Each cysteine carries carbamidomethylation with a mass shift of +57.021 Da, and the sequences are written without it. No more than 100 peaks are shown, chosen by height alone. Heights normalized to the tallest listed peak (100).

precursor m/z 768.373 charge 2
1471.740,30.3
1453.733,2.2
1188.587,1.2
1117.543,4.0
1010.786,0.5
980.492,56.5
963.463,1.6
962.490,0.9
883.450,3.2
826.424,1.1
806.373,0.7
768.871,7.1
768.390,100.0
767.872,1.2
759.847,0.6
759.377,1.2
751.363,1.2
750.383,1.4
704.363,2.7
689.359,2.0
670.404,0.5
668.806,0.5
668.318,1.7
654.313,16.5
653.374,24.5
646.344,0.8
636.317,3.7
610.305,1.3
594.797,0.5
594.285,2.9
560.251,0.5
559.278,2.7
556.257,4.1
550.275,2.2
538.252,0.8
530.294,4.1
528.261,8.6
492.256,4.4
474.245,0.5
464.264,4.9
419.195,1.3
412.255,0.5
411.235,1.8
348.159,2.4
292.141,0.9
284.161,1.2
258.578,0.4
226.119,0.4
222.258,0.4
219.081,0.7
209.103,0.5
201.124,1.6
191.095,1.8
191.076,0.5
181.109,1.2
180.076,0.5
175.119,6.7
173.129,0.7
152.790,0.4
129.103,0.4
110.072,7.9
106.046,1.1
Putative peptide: SLM[Oxidation]AHPGHSANLER
Confidence in the match: 0.99
Monoisotopic mass: 1534.7311 Da; Intensity explained: 37%; Bond coverage: 9 of 13; Organism: Streptomyces rimosus; Measured neutral mass: 1534.731 Da; Residues the ladder does not order: S1-L2, S9-N11, L12-E13
Fragment ions: y1 at 175.119, y6 at 689.359, y7 at 826.424, y8 at 883.450, y9 at 980.492, y10 at 1117.543, y10^2+ at 559.278, y11 at 1188.587, y11^2+ at 594.797, y12^2+ at 668.318, b2 at 201.124, b3 at 348.159, b4 at 419.195, b5 at 556.257, b11^2+ at 560.251, y9-H2O at 962.490, y9-NH3 at 963.463, y10-H2O^2+ at 550.275, y12-CH4SO^2+ at 636.317, b3-CH4SO at 284.161, b5-CH4SO at 492.256, b5-H2O at 538.252, a2 at 173.129, a5 at 528.261, precursor-H2O^2+ at 759.377, internal AH-CO at 181.109, internal AH at 209.103, internal M[Oxidation]A at 219.081, internal HPG at 292.141, immonium H at 110.072

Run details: Material from Streptomyces rimosus subsp. rimosus was analysed. Recorded for this sample: material: cells. Enzyme: trypsin. Instrument = Q Exactive HF. Fragment m/z values are singly charged equivalents where a charge could be assigned, and as recorded otherwise.